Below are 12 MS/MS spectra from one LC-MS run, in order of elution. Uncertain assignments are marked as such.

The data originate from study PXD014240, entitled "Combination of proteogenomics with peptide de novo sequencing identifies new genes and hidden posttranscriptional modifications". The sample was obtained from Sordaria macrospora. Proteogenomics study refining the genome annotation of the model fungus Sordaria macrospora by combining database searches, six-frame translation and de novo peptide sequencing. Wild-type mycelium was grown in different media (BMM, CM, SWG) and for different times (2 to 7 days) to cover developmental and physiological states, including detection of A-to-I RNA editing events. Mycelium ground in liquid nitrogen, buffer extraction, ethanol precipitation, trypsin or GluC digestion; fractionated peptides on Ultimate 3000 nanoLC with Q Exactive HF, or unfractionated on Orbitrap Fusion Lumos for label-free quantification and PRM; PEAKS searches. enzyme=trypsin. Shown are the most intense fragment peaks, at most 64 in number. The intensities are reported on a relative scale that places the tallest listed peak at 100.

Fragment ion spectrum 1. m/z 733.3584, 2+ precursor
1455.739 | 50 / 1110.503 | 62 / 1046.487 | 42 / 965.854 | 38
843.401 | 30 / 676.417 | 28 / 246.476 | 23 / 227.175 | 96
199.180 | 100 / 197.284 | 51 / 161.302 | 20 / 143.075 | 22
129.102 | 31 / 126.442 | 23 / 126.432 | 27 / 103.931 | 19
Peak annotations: {"129.102": "y1-18", "199.180": "a2", "227.175": "b2", "1110.503": "y9"}
Candidates, best first:
#1 LLEPDHM[Oxidation]KDHSK 0.60
Neutral mass: 1464.702 Da

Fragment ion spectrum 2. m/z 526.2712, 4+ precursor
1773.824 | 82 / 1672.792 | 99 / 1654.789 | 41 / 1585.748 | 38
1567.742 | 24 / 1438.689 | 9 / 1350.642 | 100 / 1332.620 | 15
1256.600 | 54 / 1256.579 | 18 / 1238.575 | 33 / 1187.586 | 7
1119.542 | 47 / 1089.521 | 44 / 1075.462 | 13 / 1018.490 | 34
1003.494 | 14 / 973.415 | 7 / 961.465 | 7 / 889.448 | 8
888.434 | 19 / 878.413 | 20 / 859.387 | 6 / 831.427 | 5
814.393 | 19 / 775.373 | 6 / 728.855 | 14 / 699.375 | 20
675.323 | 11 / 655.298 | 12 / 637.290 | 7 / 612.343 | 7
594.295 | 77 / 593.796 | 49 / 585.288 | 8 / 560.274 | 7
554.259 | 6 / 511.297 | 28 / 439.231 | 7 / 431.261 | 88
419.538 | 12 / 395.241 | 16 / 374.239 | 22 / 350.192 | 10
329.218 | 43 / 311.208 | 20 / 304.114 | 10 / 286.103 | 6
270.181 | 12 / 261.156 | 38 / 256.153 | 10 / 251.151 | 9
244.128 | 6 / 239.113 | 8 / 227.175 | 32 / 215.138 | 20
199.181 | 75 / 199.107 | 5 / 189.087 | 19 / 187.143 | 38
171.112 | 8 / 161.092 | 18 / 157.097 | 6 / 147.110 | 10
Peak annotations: {"147.110": "y1", "161.092": "TS-28 internal", "187.143": "IT-28 internal", "189.087": "TS internal", "199.107": "b2-17", "215.138": "IT internal", "239.113": "HT internal", "244.128": "y2-17", "251.151": "IH internal", "256.153": "y4(2+)", "261.156": "y2", "286.103": "SES-18 internal", "304.114": "SES internal", "311.208": "b3-18", "329.218": "b3", "350.192": "y6(2+)", "374.239": "y3", "419.538": "y11(3+)", "439.231": "SIHT internal", "511.297": "y4", "560.274": "y10(2+)", "612.343": "y5", "699.375": "y6", "728.855": "y13(2+)", "814.393": "y7", "878.413": "y16-18(2+)", "961.465": "y8", "1018.490": "y9", "1119.542": "y10", "1238.575": "y11-18", "1256.600": "y11", "1438.689": "y13-18", "1567.742": "y14-18", "1585.748": "y14", "1654.789": "y15-18", "1672.792": "y15", "1773.824": "y16"}
Candidates, best first:
#1 SKITSESIHTGFDSTHINK 0.99
Error: +5.6 ppm
Backbone bonds with an ion: 15 of 18
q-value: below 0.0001
Protein: Hsp90 chaperone protein kinase-targeting subunit (SMACR_01906, A0A8S8ZTC9)
Position in protein: 184-202
Organism: Sordaria macrospora
Neutral mass: 2101.056 Da
Residues the ladder does not order: S1-I3, S7-I8

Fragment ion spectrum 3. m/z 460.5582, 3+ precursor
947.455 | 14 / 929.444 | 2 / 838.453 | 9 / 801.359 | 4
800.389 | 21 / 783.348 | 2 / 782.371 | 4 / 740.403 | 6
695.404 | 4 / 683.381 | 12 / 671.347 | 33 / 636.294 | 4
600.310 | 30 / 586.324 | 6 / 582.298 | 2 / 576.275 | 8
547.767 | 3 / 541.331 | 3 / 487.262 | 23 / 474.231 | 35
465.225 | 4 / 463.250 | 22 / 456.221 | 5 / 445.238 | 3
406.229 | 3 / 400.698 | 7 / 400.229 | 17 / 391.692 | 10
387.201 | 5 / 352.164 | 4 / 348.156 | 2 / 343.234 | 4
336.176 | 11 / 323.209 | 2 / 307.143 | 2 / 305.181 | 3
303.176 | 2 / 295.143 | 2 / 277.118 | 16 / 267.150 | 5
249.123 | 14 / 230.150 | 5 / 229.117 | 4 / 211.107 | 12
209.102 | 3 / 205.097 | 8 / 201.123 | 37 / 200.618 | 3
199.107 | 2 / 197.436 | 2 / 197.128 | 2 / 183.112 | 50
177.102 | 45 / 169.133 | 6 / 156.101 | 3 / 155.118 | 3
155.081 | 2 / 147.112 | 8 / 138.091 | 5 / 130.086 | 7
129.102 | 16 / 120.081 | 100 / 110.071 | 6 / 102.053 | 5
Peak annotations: {"102.053": "a1", "110.071": "Imm-H", "120.081": "Imm-F", "129.102": "y1-18", "130.086": "y1-17", "147.112": "y1", "177.102": "GF-28 internal", "201.123": "a2", "205.097": "GF internal", "209.102": "AH internal", "211.107": "b2-18", "229.117": "b2", "230.150": "y2-18", "249.123": "FE-28 internal", "267.150": "FF-28 internal", "277.118": "FE internal", "295.143": "FF internal", "305.181": "y3", "336.176": "y7(2+)", "348.156": "FEA internal", "352.164": "GFF internal", "391.692": "y8-18(2+)", "400.698": "y8(2+)", "406.229": "y4", "445.238": "y5-18", "463.250": "y5", "465.225": "y9-18(2+)", "474.231": "y9(2+)", "547.767": "y10(2+)", "576.275": "y11(2+)", "582.298": "y6-18", "600.310": "y6", "671.347": "y7", "782.371": "y8-18", "800.389": "y8", "929.444": "y9-18", "947.455": "y9"}
Candidates, best first:
#1 EVGFFEAHGTGTK 0.99
Error: +0.8 ppm
Backbone bonds with an ion: 10 of 12
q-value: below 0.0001
Protein: Polyketide synthase protein (SMACR_07685, A0A8S8ZY07)
Position in protein: 336-348
Organism: Sordaria macrospora
Neutral mass: 1378.653 Da
Residues the ladder does not order: E1-V2, G11-T12
Another precursor seems to contribute: TKLPTPGPVSPAGR, 3+, precursor 459.93. Ions: y3 303.176, b3 343.234, y4 400.229, y5 487.262, b5 541.331, y7 683.381, b7 695.404, y8 740.403

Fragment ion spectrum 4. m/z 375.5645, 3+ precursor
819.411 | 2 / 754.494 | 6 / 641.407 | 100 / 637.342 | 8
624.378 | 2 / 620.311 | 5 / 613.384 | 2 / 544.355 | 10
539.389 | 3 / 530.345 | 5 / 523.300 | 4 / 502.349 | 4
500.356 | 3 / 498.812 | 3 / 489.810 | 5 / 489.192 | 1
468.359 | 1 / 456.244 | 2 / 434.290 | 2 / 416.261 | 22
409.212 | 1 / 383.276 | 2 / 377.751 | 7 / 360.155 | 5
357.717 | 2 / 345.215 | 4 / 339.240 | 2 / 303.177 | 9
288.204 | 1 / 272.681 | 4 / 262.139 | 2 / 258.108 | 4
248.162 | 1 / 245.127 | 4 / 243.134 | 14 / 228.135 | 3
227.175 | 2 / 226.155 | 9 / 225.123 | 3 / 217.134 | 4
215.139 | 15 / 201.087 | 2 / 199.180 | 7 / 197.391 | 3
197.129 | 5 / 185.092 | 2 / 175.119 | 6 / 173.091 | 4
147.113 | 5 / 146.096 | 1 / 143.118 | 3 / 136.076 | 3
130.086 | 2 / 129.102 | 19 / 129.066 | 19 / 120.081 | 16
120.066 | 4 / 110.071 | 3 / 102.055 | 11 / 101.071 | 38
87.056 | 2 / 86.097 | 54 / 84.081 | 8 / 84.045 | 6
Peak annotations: {"84.045": "Imm-E-18", "84.081": "Imm-K-17", "86.097": "Imm-L/I", "101.071": "a2", "102.055": "Imm-E", "129.066": "b2", "173.091": "AE-28 internal", "175.119": "y1", "199.180": "LL-28 internal", "201.087": "AE internal", "215.139": "EL-28 internal", "225.123": "EL-18 internal", "226.155": "PK internal", "227.175": "LL internal", "243.134": "EL internal", "258.108": "b3", "272.681": "y5(2+)", "303.177": "y3", "339.240": "LPK internal", "377.751": "y7(2+)", "416.261": "y4", "434.290": "y8(2+)", "489.810": "y9-18(2+)", "498.812": "y9(2+)", "544.355": "y5", "624.378": "y6-17", "641.407": "y6", "754.494": "y7"}
Candidates, best first:
#1 GAELLPKLGAR 0.99
Error: +0.3 ppm
Backbone bonds with an ion: 8 of 10
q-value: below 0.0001
Protein: alanine--glyoxylate transaminase (SMACR_02504, A0A8S8ZFM6)
Position in protein: 384-394
Organism: Sordaria macrospora
Neutral mass: 1123.672 Da
Residues the ladder does not order: G1-A2, G9-A10

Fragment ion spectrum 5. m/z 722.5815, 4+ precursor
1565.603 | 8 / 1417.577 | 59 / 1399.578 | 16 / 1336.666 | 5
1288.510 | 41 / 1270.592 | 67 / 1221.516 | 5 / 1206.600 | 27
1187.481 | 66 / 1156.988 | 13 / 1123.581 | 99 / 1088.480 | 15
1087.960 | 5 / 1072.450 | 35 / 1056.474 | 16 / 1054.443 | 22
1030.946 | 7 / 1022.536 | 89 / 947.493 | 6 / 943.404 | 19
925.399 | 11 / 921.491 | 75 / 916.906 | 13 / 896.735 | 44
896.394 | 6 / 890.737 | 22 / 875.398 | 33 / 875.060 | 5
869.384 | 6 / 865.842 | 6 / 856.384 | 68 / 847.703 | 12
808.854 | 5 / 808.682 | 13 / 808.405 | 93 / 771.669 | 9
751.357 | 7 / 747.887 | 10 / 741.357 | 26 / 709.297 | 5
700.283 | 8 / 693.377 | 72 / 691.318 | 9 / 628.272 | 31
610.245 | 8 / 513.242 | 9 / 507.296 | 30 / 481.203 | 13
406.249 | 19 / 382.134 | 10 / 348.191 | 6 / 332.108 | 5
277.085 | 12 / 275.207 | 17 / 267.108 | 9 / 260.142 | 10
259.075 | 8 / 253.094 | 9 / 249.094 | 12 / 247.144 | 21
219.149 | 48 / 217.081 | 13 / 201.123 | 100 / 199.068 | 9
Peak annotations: {"201.123": "b2", "275.207": "y2", "332.108": "DSE internal", "348.191": "b3", "382.134": "EHD internal", "406.249": "y3", "481.203": "VEHD internal", "507.296": "y4", "513.242": "FVEH internal", "691.318": "y11-18(2+)", "693.377": "y5", "808.405": "y6", "896.394": "y22(3+)", "921.491": "y7", "1022.536": "y8", "1087.960": "y18(2+)", "1123.581": "y9"}
Candidates, best first:
#1 TVFVEHDLDSEDTEM[Oxidation]TTIDWTMKK 0.90
Error: +1.0 ppm
Backbone bonds with an ion: 11 of 23
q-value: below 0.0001
Protein: Elongation factor 3 (SMACR_03040, A0A8S8ZNZ7)
Position in protein: 499-522
Organism: Sordaria macrospora
Neutral mass: 2886.297 Da
Residues the ladder does not order: T1-V2, V4-H6, D7-M15

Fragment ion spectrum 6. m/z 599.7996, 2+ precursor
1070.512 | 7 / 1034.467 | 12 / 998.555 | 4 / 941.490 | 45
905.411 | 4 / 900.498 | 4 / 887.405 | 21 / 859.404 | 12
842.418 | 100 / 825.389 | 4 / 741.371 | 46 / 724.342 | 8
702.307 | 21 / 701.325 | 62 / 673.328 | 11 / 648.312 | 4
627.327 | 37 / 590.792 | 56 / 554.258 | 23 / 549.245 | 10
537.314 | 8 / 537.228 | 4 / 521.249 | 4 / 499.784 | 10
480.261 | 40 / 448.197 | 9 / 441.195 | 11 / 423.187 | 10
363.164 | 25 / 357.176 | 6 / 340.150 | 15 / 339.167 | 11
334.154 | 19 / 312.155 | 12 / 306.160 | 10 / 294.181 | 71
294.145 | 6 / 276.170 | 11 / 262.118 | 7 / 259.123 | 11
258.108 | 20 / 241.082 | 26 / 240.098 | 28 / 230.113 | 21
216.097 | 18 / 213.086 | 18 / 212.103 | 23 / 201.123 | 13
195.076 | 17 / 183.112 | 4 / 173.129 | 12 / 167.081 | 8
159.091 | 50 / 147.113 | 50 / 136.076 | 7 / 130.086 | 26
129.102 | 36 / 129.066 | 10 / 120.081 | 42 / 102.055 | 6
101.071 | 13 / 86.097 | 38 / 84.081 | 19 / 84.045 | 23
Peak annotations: {"84.045": "Imm-E-18", "84.081": "Imm-K-17", "101.071": "a1", "102.055": "Imm-E", "120.081": "Imm-F", "129.102": "y1-18", "130.086": "y1-17", "147.113": "y1", "159.091": "Imm-W", "173.129": "VT-28 internal", "183.112": "VT-18 internal", "201.123": "VT internal", "216.097": "TN internal", "230.113": "a2", "240.098": "b2-18", "241.082": "b2-17", "258.108": "b2", "262.118": "NF internal", "276.170": "y2-18", "294.181": "y2", "306.160": "FW-28 internal", "334.154": "FW internal", "339.167": "b3-18", "340.150": "b3-17", "357.176": "b3", "363.164": "TNF internal", "441.195": "b4-17", "448.197": "NFW internal", "480.261": "y3", "549.245": "TNFW internal", "554.258": "b5-18", "590.792": "precursor-18(2+)", "627.327": "y4", "701.325": "b6-18", "702.307": "b6-17", "724.342": "y5-17", "741.371": "y5", "825.389": "y6-17", "842.418": "y6", "887.405": "b7-18", "905.411": "b7", "941.490": "y7", "1034.467": "b8-18"}
Candidates, best first:
#1 QEVTNFWFK 0.99
Error: +2.3 ppm
Backbone bonds with an ion: 7 of 8
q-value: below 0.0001
Protein: Exoribonuclease phosphorolytic domain-containing protein (SMACR_03807, A0A8S9A7A2)
Position in protein: 240-248
Organism: Sordaria macrospora
Neutral mass: 1197.585 Da
Residues the ladder does not order: Q1-E2

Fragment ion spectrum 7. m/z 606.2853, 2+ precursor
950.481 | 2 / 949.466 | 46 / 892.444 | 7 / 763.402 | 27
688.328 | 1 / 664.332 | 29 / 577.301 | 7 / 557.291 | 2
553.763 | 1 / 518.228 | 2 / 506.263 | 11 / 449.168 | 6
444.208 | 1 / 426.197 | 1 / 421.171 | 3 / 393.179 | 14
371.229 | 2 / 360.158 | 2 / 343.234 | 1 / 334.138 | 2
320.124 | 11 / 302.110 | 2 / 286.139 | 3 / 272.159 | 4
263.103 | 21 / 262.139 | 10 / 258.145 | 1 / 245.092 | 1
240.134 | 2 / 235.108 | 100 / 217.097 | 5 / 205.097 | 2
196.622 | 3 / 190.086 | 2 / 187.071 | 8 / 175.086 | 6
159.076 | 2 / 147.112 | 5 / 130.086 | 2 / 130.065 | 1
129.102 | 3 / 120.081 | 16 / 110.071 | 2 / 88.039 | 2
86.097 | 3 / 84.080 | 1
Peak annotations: {"84.080": "Imm-K-17", "86.097": "Imm-L/I", "88.039": "a1", "120.081": "Imm-F", "129.102": "y1-18", "130.086": "y1-17", "147.112": "y1", "159.076": "SA internal", "187.071": "GE internal", "205.097": "FG internal", "235.108": "a2", "240.134": "VSA-18 internal", "245.092": "b2-18", "258.145": "VSA internal", "262.139": "y2", "263.103": "b2", "272.159": "SAL internal", "286.139": "GEV internal", "302.110": "b3-18", "320.124": "b3", "334.138": "FGE internal", "360.158": "LMD internal", "371.229": "VSAL internal", "393.179": "y3", "421.171": "a4", "449.168": "b4", "506.263": "y4", "577.301": "y5", "664.332": "y6", "763.402": "y7", "892.444": "y8", "949.466": "y9"}
Candidates, best first:
#1 DFGEVSALMDK 0.99
Error: +1.7 ppm
Backbone bonds with an ion: 9 of 10
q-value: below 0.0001
Protein: 1,3-beta-glucanosyltransferase (SMACR_00788, A0A8S9A0L5)
Position in protein: 270-280
Organism: Sordaria macrospora
Neutral mass: 1210.556 Da
Residues the ladder does not order: D1-F2

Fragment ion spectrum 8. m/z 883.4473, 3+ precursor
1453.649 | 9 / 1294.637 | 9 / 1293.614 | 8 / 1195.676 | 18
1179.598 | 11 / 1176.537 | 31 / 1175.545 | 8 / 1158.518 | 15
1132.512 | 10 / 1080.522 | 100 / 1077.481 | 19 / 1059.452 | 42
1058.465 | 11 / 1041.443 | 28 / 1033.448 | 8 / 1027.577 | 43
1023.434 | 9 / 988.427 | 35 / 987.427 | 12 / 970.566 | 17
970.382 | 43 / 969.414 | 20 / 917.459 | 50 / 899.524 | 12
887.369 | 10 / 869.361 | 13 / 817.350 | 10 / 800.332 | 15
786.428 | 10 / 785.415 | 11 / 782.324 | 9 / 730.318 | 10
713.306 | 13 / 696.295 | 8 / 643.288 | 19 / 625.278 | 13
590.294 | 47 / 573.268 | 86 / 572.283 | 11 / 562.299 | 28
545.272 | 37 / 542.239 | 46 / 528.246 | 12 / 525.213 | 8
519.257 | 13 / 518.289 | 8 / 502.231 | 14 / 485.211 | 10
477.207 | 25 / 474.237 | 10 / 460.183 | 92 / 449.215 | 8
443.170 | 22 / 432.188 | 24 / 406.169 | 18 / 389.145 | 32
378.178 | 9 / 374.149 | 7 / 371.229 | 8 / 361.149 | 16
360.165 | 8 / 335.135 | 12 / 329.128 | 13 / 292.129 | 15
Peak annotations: {"329.128": "PAC[Carbamidomethyl] internal", "335.135": "YGN internal", "371.229": "y3-18", "374.149": "C[Carbamidomethyl]NV internal", "443.170": "PAC[Carbamidomethyl]N internal", "518.289": "y4", "542.239": "PAC[Carbamidomethyl]NV internal", "590.294": "y10(2+)", "786.428": "b8", "899.524": "b9", "917.459": "y8", "970.566": "b10", "1027.577": "b11", "1080.522": "y9", "1175.545": "y22(2+)", "1179.598": "y10", "1195.676": "b13", "1293.614": "y11", "1453.649": "y12"}
Candidates, best first:
#1 KGLTADLSLAGPAC[Carbamidomethyl]NVYGNDIEELK 0.90
Error: +1.4 ppm
Backbone bonds with an ion: 11 of 24
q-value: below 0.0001
Protein: alpha-glucosidase (SMACR_05780, A0A8S8ZEP9)
Position in protein: 279-303
Organism: Sordaria macrospora
Neutral mass: 2647.320 Da
Residues the ladder does not order: K1-L3, T4-S8, P12-A13, G18-I21, E22-K25

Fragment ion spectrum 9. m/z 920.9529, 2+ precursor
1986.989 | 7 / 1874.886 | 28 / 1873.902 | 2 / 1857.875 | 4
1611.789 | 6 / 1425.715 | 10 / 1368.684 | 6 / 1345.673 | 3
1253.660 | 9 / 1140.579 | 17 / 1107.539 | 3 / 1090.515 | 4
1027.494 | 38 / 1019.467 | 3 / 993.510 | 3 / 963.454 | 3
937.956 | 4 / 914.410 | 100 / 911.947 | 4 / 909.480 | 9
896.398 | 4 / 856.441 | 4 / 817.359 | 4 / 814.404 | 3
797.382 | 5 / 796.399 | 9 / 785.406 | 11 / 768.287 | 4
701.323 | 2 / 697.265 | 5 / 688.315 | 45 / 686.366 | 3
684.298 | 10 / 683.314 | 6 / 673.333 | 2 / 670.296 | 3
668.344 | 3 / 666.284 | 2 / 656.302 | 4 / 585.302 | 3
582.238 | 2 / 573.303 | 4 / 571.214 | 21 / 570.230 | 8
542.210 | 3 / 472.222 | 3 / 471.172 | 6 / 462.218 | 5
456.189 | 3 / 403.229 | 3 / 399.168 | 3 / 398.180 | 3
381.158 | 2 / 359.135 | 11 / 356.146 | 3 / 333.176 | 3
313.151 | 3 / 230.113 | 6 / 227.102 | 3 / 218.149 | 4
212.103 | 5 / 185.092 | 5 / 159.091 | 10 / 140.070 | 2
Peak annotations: {"159.091": "Imm-W", "212.103": "b2-18", "218.149": "y2", "227.102": "PE internal", "230.113": "b2", "333.176": "y3", "356.146": "EPE internal", "359.135": "WGD internal", "398.180": "b3-18", "399.168": "b3-17", "456.189": "b4-17", "462.218": "y4", "471.172": "PEED internal", "472.222": "WGDL internal", "542.210": "PEEDA internal", "570.230": "b5-18", "571.214": "b5-17", "582.238": "PEPEE internal", "673.333": "a6", "683.314": "b6-18", "684.298": "b6-17", "688.315": "y6", "697.265": "PEPEED internal", "701.323": "b6", "796.399": "b7-18", "797.382": "b7-17", "814.404": "b7", "817.359": "y7", "896.398": "y8-18", "909.480": "b8-18", "911.947": "precursor-18(2+)", "914.410": "y8", "1027.494": "y9", "1140.579": "y10", "1253.660": "y11", "1368.684": "y12", "1425.715": "y13", "1611.789": "y14"}
Candidates, best first:
#1 QTWGDLLLPEPEEDAK 0.99
Error: +1.2 ppm
Backbone bonds with an ion: 12 of 15
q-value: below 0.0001
Protein: Phosphoinositide phospholipase C (SMACR_07075, A0A8S8ZLH2)
Position in protein: 370-385
Organism: Sordaria macrospora
Neutral mass: 1839.891 Da
Residues the ladder does not order: Q1-T2, P11-E12, A15-K16

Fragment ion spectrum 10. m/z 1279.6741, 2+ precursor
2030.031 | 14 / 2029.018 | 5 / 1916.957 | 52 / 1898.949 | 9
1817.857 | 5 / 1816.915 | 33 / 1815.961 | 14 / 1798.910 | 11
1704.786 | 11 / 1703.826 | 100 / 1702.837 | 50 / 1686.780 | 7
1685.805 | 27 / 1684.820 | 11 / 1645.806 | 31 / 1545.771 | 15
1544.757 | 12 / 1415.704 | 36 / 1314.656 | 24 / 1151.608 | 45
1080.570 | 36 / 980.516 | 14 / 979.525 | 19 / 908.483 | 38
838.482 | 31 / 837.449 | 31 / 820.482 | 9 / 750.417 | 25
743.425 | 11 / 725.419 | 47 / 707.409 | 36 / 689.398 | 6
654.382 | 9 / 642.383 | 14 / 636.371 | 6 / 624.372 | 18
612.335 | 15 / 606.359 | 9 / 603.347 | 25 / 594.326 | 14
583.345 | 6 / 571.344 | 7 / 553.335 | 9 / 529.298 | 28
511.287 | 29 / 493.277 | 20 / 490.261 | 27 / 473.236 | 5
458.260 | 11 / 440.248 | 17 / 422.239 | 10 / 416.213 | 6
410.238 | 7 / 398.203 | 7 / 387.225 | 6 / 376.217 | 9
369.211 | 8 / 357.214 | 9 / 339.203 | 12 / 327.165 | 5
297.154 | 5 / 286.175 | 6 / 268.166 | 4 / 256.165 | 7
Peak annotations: {"256.165": "b3", "268.166": "ALT-18 internal", "286.175": "ALT internal", "339.203": "b4-18", "357.214": "b4", "376.217": "y3", "387.225": "ALTT internal", "440.248": "b5-18", "458.260": "b5", "473.236": "y4-17", "490.261": "y4", "511.287": "b6-18", "529.298": "b6", "603.347": "y5", "624.372": "b7-18", "642.383": "b7", "725.419": "b8-18", "743.425": "b8", "750.417": "y6", "837.449": "y7", "908.483": "y8", "979.525": "y9", "1080.570": "y10", "1151.608": "y11", "1314.656": "y12", "1415.704": "y13", "1544.757": "y14", "1545.771": "y14 M+1", "1645.806": "y15", "1684.820": "y16-18", "1685.805": "y16-17", "1702.837": "y16", "1798.910": "y17-17", "1898.949": "y18-18", "1916.957": "y18", "2030.031": "y19"}
Candidates, best first:
#1 AALTTALTLGTETYATAASFLNTQK 0.99
Error: +2.4 ppm
Backbone bonds with an ion: 20 of 24
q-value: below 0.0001
Protein: CAP20 protein (SMACR_08248, A0A8S8ZSI2)
Position in protein: 154-178
Organism: Sordaria macrospora
Neutral mass: 2557.334 Da
Residues the ladder does not order: A1-L3, T23-K25

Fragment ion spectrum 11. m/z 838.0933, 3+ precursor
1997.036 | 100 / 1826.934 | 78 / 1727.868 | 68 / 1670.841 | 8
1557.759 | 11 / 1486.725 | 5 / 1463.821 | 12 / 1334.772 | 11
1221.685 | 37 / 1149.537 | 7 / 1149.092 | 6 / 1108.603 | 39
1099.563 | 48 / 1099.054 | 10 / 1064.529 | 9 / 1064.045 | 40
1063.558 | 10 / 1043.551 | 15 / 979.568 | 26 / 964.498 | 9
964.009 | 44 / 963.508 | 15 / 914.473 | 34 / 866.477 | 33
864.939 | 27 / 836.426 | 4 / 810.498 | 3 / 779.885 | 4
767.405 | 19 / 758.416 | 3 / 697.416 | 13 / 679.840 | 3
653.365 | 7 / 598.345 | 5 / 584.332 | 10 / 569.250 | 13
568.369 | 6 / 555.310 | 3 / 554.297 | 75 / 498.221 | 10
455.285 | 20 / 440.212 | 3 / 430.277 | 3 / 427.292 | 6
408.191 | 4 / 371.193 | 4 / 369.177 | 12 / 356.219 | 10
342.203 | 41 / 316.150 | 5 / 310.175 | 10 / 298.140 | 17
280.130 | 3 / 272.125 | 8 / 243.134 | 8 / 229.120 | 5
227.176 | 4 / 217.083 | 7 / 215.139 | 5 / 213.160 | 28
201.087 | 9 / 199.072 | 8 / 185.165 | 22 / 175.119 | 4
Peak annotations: {"175.119": "y1", "199.072": "b2-18", "217.083": "b2", "272.125": "AEA internal", "298.140": "b3-18", "316.150": "b3", "369.177": "b4-18", "371.193": "y7-17(2+)", "430.277": "y4", "498.221": "b5-18", "569.250": "b6-18", "758.416": "y7", "963.508": "y18(2+)", "1043.551": "y9", "1063.558": "y20(2+)", "1099.054": "y21(2+)", "1486.725": "y13", "1557.759": "y14", "1670.841": "y15", "1727.868": "y16", "1826.934": "y17", "1997.036": "y19"}
Candidates, best first:
#1 ESVAEAVVGLAEQADREAQEALAR 0.99
Error: +0.6 ppm
Backbone bonds with an ion: 14 of 23
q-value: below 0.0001
Protein: EDC4-like protein pdc1 beta-propeller domain-containing protein (SMACR_04128, A0A8S8ZG54)
Position in protein: 427-450
Organism: Sordaria macrospora
Neutral mass: 2511.258 Da
Residues the ladder does not order: E1-S2, E12-D15, R16-E17, A18-E20, A21-A23
Another precursor seems to contribute: IVEILEIVNVPFYK, 2+, precursor 838.49. Ions: b2 213.160, y2 310.175, b3 342.203, b4 455.285, y4 554.297, b5 568.369, y5 653.365, b6 697.416, y6 767.405, b7 810.498, y7 866.477, y9 1108.603, y10 1221.685, y11 1334.772, y12 1463.821

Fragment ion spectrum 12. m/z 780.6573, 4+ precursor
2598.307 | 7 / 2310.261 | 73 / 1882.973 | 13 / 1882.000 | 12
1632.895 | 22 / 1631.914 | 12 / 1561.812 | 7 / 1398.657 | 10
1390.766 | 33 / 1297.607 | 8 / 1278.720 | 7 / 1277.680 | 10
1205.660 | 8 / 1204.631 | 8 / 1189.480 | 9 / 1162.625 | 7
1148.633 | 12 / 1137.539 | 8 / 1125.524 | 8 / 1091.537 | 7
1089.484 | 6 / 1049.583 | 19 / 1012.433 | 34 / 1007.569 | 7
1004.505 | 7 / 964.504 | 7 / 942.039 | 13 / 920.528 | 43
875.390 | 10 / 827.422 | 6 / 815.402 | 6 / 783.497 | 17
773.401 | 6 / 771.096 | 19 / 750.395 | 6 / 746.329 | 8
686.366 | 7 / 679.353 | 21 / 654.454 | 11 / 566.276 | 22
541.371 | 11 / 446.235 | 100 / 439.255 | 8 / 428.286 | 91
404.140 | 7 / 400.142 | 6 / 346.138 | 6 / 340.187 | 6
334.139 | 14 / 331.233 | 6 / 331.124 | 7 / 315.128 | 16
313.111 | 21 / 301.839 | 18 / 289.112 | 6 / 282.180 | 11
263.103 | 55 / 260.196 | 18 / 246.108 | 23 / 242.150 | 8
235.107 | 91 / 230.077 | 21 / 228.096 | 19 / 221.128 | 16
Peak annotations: {"228.096": "b3-18", "242.150": "AAV internal", "246.108": "b3", "260.196": "y2", "282.180": "LPA internal", "289.112": "SSN internal", "313.111": "NDT-18 internal", "315.128": "b4-18", "331.124": "NDT internal", "331.233": "y3", "404.140": "SSND internal", "428.286": "y4", "541.371": "y5", "566.276": "PTVMH internal", "654.454": "y6", "679.353": "PTVMHI internal", "783.497": "y7", "1049.583": "y9", "1089.484": "b11-18", "1091.537": "b21-18(2+)", "1631.914": "y15", "2310.261": "y21"}
Candidates, best first:
#1 SASSNDTFPTVMHIAAVLEVEHELLPALK 0.90
Error: -0.3 ppm
Backbone bonds with an ion: 10 of 28
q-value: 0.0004
Protein: fumarate hydratase (SMACR_05224, A0A8S8ZTA8)
Position in protein: 201-229
Organism: Sordaria macrospora
Neutral mass: 3118.600 Da
Residues the ladder does not order: S1-S3, S4-F8, P9-I14, A15-V20, E21-H22, L28-K29